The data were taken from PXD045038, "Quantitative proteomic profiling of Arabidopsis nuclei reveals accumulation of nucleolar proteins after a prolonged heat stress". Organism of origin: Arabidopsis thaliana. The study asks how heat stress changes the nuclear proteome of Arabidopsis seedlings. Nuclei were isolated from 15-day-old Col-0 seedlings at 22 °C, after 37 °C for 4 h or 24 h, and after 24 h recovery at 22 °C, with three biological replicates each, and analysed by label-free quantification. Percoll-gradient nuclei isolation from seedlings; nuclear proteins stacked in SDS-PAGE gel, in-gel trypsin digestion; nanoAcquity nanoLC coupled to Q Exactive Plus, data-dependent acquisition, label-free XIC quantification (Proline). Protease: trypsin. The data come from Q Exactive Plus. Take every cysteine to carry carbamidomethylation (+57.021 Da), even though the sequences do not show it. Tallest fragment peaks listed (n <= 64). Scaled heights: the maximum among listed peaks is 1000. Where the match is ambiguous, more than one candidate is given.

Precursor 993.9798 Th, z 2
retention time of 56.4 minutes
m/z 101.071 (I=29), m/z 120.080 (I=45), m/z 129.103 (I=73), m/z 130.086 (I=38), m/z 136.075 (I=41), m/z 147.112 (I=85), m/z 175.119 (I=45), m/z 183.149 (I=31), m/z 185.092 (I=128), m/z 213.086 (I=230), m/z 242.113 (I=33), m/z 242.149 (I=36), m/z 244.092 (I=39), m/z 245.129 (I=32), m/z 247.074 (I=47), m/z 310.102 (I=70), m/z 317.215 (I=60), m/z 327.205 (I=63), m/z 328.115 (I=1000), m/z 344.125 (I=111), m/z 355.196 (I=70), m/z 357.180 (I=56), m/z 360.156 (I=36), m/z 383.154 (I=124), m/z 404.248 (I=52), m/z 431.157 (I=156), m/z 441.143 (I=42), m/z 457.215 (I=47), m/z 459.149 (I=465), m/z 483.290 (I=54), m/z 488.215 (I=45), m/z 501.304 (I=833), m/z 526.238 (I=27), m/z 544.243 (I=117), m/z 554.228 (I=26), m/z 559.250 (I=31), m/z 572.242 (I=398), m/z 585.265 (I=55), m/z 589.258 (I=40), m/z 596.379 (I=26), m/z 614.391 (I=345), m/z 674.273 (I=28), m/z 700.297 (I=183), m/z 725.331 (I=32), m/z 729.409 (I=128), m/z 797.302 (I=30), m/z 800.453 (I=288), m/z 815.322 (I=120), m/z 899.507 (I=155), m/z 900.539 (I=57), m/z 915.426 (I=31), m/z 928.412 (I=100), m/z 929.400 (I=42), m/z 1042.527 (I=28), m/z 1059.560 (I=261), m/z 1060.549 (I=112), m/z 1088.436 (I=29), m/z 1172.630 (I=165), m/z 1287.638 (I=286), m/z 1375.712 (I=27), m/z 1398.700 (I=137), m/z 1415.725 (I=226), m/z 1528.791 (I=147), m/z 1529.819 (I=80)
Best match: DPDMLQDLCVADLPSGIK - 0.99
Mods: only the fixed ones
Elemental formula: C84H139N21O30S2
Precursor mass error: +0.6 ppm
Intensity explained: 88%
Cleavages seen: 15 of 17
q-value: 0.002
Protein: Germin-like protein subfamily 2 member 1 (GLP4, P94014)
Taxon: Arabidopsis thaliana
Neutral mass: 1985.945 Da
Peptide ends: one end was not made by the enzyme
Residues whose order the peaks leave open: D1-P2, G16-I17
Peak annotations:
101.071 immonium Q
129.103 y1-H2O
130.086 y1-NH3
147.112 y1
185.092 a2
213.086 b2
242.113 PSG internal
242.149 LQ internal
244.092 QD internal
245.129 ML internal
247.074 DM internal
310.102 b3-H2O
317.215 y3
328.115 b3
344.125 PDM internal
355.196 LPSG internal
360.156 DML internal
404.248 y4
431.157 a4
441.143 b4-H2O
459.149 b4
483.290 y5-H2O
488.215 DMLQ internal
501.304 y5
544.243 a5
554.228 b5-H2O
572.242 b5
585.265 PDMLQ internal
596.379 y6-H2O
614.391 y6
700.297 b6
729.409 y7
797.302 b7-H2O
800.453 y8
815.322 b7
899.507 y9
928.412 b8
1042.527 y10-NH3
1059.560 y10
1088.436 b9
1172.630 y11
1287.638 y12
1398.700 y13-NH3
1415.725 y13
1528.791 y14